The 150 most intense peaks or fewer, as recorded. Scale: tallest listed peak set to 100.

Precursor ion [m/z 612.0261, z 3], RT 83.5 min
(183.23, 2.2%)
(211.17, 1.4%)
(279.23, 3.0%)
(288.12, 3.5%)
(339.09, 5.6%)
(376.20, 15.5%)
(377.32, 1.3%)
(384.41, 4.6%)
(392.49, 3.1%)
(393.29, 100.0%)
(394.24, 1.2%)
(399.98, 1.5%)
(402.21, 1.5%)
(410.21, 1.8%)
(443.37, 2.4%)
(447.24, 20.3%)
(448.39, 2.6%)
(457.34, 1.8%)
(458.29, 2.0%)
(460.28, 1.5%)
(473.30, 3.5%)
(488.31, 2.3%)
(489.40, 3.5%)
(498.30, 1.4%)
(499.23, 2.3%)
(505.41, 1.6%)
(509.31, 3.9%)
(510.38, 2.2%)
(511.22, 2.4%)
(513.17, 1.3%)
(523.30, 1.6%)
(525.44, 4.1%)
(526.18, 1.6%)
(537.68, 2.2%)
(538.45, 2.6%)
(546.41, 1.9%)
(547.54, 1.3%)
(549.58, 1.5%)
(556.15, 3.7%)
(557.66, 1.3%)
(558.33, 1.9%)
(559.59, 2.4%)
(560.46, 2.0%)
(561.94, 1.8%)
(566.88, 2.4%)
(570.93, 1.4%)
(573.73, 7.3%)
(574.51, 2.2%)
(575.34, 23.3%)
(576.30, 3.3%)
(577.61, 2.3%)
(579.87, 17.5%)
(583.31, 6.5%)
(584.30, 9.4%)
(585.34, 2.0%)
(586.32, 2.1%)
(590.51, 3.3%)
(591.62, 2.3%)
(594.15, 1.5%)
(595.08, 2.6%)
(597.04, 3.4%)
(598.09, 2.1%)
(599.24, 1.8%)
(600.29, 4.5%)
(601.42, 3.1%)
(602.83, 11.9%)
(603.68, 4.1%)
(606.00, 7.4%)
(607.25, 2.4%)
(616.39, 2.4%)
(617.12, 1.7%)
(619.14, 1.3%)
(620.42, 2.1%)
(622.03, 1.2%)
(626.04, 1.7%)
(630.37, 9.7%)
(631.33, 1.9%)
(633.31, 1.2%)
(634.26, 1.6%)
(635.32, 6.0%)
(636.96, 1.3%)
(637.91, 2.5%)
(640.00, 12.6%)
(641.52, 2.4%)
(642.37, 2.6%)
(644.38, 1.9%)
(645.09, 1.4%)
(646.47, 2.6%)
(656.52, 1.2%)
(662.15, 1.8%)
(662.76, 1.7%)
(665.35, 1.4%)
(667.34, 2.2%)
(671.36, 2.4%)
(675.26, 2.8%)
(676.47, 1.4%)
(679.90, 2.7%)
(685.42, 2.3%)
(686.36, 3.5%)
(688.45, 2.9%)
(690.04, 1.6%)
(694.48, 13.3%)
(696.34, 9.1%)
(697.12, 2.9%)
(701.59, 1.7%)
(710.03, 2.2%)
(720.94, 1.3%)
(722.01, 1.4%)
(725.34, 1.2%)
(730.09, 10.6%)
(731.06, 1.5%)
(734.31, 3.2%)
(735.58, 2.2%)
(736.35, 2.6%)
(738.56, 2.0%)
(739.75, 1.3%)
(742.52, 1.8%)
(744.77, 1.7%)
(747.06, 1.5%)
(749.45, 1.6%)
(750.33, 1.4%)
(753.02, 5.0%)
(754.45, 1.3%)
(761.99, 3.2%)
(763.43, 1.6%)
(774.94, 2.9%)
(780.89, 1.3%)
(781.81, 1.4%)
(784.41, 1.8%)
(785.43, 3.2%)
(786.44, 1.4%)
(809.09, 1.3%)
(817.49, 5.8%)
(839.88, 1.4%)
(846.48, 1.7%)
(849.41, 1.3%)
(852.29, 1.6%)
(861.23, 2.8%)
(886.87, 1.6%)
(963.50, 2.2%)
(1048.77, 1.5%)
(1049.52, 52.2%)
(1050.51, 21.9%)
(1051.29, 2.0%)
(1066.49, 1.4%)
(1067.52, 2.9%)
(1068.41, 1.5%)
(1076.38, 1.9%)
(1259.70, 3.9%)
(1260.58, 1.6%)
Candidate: ISEILLDHGAPIQAK[TMT6plex] 99%
Error: +0.1 ppm
Explained intensity: 33%
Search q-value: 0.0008
Taxon: Homo sapiens
Measured neutral mass: 1833.056 Da
Order not shown by the fragments: I1-S2, D7-A10
Labelled peaks: 376.20 y1, 447.24 y2, 575.34 y3, 688.45 y4, 785.43 y5, 583.31 y9 2+, 640.00 y10 2+, 696.34 y11 2+, 753.02 y12 2+, 817.49 y13 2+, 1049.52 b10, 573.73 b11 2+, 1259.70 b12, 630.37 b12 2+, 694.48 b13 2+, 730.09 b14 2+, 671.36 y4-NH3, 377.32 y1 isotope, 448.39 y2 isotope, 576.30 y3 isotope, 786.44 y5 isotope, 1260.58 b12 isotope

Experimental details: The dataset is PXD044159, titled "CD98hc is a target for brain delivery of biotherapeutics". Derived from Homo sapiens. Brain capillaries lysed in DDM buffer, sonicated, reduced/alkylated, TCA-precipitated, LysC/trypsin digested, TMT 10-plex labelled, pooled, high-pH reversed-phase fractionated into 8 fractions; LC-MS2/MS3 on Orbitrap Fusion. Proteins were cut into peptides with trypsin. Mass spectrometer: Orbitrap Fusion. Fragmentation method: CID. Fragment masses are of low resolution, good to about 0.5 m/z.